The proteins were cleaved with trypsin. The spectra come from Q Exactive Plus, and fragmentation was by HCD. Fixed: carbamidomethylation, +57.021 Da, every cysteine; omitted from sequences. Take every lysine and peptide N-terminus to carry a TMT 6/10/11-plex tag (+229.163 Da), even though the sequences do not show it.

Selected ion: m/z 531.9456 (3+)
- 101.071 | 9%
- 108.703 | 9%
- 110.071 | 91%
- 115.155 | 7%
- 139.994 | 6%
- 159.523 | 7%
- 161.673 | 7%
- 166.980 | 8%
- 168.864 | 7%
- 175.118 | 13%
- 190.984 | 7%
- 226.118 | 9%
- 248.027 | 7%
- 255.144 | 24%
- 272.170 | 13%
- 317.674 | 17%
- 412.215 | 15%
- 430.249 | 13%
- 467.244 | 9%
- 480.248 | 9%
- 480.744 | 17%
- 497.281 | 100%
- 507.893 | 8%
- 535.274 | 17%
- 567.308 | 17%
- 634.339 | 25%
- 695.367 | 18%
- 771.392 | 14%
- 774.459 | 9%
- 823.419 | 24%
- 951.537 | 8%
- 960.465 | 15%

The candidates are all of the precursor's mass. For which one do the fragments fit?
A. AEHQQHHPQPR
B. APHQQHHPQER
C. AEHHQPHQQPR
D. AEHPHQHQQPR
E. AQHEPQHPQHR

It's A: AEHQQHHPQPR. Matches (b and y ions) = 12 for A, 1 for B, 4 for C, 4 for D and 2 for E.

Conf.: 0.99
Peak annotations: 101.07: immonium Q, 110.07: immonium H, 175.12: y1+, 226.12: PQ internal, 255.14: y2-NH3+, 272.17: y2+, 317.67: y5++, 412.22: b5++, 430.25: b2+, 480.25: y4-NH3+, 480.74: b6++, 497.28: y4+, 567.31: b3+, 634.34: y5+, 695.37: b4+, 771.39: y6+, 823.42: b5+